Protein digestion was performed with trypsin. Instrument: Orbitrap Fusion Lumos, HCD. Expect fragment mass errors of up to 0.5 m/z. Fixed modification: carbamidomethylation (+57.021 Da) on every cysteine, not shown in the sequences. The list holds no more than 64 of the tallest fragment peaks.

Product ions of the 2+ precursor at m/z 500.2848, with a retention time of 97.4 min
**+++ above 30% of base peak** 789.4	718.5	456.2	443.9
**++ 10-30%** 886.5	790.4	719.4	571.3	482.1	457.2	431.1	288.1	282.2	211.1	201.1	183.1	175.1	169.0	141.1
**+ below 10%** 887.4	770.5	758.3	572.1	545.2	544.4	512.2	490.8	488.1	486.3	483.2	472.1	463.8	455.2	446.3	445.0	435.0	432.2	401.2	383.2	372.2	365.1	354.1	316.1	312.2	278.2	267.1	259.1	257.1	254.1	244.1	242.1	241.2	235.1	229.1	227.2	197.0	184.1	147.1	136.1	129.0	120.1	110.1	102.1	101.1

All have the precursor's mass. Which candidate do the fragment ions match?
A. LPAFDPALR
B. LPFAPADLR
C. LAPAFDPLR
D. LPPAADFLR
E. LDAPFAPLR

Answer: A
Matched b and y fragment ions: 12 for A, 7 for B, 6 for C, 7 for D and 7 for E.

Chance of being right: 0.99
Peak assignments: 120.1 imm. F; 175.1 y1; 183.1 a2; 211.1 b2; 254.1 a3; 282.2 b3; 288.1 y2; 443.9 y8²⁺; 456.2 y4; 457.2 y4 M+1; 544.4 b5; 571.3 y5; 572.1 y5 M+1; 718.5 y6; 719.4 y6 M+1; 789.4 y7; 790.4 y7 M+1; 886.5 y8; 887.4 y8 M+1